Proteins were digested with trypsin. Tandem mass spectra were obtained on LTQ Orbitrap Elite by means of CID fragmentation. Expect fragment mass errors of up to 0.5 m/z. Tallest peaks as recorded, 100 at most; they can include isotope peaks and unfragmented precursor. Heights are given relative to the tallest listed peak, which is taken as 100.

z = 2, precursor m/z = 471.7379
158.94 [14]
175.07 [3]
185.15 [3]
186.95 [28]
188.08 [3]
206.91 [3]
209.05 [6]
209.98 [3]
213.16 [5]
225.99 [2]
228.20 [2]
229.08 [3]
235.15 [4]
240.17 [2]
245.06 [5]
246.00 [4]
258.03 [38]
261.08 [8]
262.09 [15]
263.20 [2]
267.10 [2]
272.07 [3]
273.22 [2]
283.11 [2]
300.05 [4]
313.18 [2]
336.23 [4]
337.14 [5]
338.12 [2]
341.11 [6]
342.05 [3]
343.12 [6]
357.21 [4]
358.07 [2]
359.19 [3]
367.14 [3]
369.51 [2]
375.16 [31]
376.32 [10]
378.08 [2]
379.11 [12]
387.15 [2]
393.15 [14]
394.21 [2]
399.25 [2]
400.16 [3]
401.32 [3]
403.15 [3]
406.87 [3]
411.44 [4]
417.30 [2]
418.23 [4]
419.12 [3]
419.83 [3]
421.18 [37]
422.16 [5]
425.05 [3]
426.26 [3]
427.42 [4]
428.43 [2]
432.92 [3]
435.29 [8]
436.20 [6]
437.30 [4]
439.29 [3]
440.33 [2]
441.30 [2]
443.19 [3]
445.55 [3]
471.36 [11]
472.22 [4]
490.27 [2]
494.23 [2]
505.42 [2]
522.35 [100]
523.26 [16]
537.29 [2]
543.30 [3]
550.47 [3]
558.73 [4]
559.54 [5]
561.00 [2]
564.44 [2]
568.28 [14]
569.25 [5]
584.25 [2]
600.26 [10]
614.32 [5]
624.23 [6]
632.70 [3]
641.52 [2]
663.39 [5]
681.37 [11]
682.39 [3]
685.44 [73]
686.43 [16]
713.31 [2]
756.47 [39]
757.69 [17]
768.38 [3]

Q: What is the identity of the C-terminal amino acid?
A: That is arginine (R).

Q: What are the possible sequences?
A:
#1 DAAYFLSR | very high

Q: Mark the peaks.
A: y4 522.35, y5 685.44, y6 756.47, b3 258.03, b4 421.18, y3 375.16, b2 186.95, y5 M+1 686.43, y4 M+1 523.26, y2 262.09, a4 393.15, a2 158.94, b5 568.28, y6^2 379.11, b6 681.37, y3 M+1 376.32, b5 M+1 569.25, b6-H2O 663.39, b4 M+1 422.16, y1 175.07, b4-H2O 403.15, b7 768.38, b6 M+1 682.39, b3-H2O 240.17

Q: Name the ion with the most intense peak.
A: m/z 522.35 is assigned as y4, that is, the last 4 residues (FLSR), charge 1+.

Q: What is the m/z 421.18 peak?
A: m/z 421.18 is identified as b4, representing the first 4 residues (DAAY), charge 1+.

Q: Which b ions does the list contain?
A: b2, b3, b4, b5, b6 and b7.